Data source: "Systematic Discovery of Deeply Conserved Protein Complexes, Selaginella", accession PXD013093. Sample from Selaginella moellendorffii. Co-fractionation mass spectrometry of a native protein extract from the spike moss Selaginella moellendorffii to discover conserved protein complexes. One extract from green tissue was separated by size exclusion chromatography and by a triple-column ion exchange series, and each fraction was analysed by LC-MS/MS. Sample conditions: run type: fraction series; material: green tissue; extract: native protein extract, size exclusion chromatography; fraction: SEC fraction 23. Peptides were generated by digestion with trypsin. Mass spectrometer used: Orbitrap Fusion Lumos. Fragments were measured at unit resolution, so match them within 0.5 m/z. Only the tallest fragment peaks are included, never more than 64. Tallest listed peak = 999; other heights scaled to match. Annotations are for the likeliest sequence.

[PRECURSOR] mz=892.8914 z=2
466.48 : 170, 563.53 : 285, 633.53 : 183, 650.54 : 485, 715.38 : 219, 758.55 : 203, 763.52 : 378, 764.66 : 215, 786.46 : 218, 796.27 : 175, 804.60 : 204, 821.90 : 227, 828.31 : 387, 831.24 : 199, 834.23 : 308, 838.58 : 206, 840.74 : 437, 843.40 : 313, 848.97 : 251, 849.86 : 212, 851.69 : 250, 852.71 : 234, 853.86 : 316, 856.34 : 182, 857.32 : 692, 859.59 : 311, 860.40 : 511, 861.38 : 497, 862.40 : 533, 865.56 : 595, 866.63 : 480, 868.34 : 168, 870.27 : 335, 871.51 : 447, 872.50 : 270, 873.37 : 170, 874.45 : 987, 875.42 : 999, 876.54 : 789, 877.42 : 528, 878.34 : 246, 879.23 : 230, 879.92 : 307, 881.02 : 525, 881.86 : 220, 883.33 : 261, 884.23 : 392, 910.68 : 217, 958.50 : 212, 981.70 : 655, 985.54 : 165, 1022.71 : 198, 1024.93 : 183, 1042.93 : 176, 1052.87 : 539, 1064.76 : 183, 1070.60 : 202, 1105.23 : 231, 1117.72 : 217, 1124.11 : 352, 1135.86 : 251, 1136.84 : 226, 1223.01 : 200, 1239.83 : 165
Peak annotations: 563.53: y6+, 650.54: y7+ +S, 763.52: y8+ +I, 910.68: y9+ +M(ox), 981.70: y10+ +A, 1052.87: y11+ +A, 804.60: b8+, 875.42: b9+ +A, 1022.71: b10+ +M(ox), 1135.86: b11+ +I, 633.53: y7-NH3+, 715.38: b7-H2O+, 786.46: b8-H2O+, 1117.72: b11-H2O+, 884.23: precursor-H2O++, 764.66: y8+ iso1, 1136.84: b11+ iso1
Sequence: GWSESDAAAM(ox)ISANSSGK
Certainty: high, 90%
Formula: C72H113N21O30S
Backbone bonds with an ion: 6 of 17
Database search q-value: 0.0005
Measured neutral mass: 1783.768 Da
Order not shown by the fragments: G1-A7, A13-K18